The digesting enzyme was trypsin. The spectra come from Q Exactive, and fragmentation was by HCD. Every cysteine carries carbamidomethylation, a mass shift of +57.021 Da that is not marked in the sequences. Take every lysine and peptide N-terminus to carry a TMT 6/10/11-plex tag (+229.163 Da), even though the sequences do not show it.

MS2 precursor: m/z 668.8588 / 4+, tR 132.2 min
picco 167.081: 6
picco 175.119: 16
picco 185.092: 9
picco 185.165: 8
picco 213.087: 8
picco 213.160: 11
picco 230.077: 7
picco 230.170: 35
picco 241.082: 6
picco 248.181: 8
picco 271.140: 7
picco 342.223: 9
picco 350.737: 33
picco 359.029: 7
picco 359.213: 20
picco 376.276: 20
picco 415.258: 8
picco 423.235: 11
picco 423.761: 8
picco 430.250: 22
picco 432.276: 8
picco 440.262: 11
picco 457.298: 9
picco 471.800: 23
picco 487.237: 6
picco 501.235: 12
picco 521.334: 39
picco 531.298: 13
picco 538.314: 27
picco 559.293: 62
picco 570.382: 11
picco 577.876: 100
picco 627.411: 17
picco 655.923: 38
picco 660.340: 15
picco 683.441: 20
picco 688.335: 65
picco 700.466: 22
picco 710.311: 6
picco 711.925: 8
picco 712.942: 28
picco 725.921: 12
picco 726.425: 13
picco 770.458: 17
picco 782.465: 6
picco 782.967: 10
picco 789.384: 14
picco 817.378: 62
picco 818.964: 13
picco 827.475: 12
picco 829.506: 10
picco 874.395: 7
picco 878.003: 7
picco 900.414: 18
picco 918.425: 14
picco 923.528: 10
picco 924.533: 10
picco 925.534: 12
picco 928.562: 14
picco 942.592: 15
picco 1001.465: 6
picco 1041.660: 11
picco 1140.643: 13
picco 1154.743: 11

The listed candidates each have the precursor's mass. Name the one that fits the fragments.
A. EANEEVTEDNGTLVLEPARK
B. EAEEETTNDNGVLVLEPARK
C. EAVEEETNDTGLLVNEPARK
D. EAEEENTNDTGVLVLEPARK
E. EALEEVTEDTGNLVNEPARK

Candidate B.

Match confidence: 0.99
Assignments: 185.17 -> int. VL-CO; 213.16 -> int. VL; 230.08 -> int. ND; 230.17 -> tag ion; 271.14 -> int. NGV; 342.22 -> y4-NH3^2+; 350.74 -> y4^2+; 359.21 -> b1; 376.28 -> y1; 415.26 -> y5^2+; 430.25 -> b2; 471.80 -> y6^2+; 521.33 -> y7^2+; 531.30 -> a3; 559.29 -> b3; 577.88 -> y8^2+; 627.41 -> y9^2+; 655.92 -> y10^2+; 660.34 -> a4; 683.44 -> y4-NH3; 688.34 -> b4; 700.47 -> y4; 712.94 -> y11^2+; 770.46 -> y12^2+; 789.38 -> a5; 817.38 -> b5; 818.96 -> y13-NH3^2+; 827.48 -> y13^2+; 829.51 -> y5; 878.00 -> y14^2+; 900.41 -> b6-H2O; 918.43 -> b6; 942.59 -> y6; 1001.47 -> b7-H2O; 1041.66 -> y7; 1154.74 -> y8